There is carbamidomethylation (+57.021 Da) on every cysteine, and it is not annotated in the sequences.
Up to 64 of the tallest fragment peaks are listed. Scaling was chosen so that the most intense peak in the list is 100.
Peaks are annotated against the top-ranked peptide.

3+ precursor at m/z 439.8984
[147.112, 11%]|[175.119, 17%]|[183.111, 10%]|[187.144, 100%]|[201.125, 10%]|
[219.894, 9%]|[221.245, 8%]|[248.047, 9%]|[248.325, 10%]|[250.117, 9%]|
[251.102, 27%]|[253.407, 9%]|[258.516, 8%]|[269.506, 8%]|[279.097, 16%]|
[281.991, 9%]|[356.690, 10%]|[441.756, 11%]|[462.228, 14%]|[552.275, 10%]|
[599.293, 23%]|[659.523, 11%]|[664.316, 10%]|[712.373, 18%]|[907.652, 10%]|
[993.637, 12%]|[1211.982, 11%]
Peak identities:
175.12  y1
462.23  y4
599.29  y5
712.37  y6
356.69  y6^2
552.28  y9^2
187.14  a2
251.10  DY-CO internal
279.10  DY internal
Best hit: TLDYILHATDR 0.99
PTMs: none | Calculated monoisotopic mass: 1316.6725 Da | Explained intensity: 57% | Backbone bonds with an ion: 5 of 10

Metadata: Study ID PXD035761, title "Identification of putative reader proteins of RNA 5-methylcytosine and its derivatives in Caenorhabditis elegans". Organism: Caenorhabditis elegans. Protease used: trypsin. Mass spectrometer used: Q Exactive. Note that fragments of known charge are reported as if singly charged.